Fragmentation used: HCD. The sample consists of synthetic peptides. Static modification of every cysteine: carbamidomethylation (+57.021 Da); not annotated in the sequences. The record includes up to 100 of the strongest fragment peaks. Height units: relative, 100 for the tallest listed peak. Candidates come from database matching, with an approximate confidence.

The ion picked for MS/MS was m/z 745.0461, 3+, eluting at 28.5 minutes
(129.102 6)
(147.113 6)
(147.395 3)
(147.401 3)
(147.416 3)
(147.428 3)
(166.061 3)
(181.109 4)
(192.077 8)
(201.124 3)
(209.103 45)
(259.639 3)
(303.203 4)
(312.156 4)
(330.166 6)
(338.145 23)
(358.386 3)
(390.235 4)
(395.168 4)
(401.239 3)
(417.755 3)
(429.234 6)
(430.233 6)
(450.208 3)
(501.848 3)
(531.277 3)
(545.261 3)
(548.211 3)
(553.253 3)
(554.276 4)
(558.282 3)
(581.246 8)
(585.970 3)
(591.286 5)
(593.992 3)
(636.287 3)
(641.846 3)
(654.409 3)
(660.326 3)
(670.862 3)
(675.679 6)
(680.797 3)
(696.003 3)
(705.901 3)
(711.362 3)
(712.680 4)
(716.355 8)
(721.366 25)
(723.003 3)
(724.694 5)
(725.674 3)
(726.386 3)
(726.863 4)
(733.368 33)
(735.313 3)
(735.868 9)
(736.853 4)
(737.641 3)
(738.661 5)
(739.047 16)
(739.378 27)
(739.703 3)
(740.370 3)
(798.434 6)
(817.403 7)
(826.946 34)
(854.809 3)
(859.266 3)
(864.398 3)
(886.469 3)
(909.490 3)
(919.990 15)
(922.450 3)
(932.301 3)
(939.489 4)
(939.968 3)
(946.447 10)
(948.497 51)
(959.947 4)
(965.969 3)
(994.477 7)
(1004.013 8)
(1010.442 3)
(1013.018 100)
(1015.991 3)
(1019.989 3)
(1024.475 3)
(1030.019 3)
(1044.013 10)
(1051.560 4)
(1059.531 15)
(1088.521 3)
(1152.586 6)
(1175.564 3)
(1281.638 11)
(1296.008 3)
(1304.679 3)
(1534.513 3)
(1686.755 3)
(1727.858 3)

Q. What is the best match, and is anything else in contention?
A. AHEGWGGGAKRPLGDPAWSGVK (99%)

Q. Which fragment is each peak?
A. 1013.018 (y20^2); 948.497 (y19^2); 209.103 (b2); 826.946 (y17^2); 739.378 (parent-NH3^3); 721.366 (y21^3); 338.145 (b3); 739.047 (parent-H2O^3); 919.990 (y18^2); 1044.013 (b21^2); 1004.013 (y20-H2O^2); 581.246 (b5); 994.477 (b20^2); 675.679 (y20^3); 129.102 (y1-H2O); 798.434 (y16^2); 147.113 (y1); 554.276 (b11^2); 395.168 (b4); 939.489 (y19-H2O^2); 390.235 (y4); 303.203 (y3); 736.853 (b15-NH3^2); 181.109 (a2); 726.386 (y7-H2O); 641.846 (y12^2); 965.969 (b19^2); 553.253 (a5); 705.901 (y13^2); 922.450 (b18^2)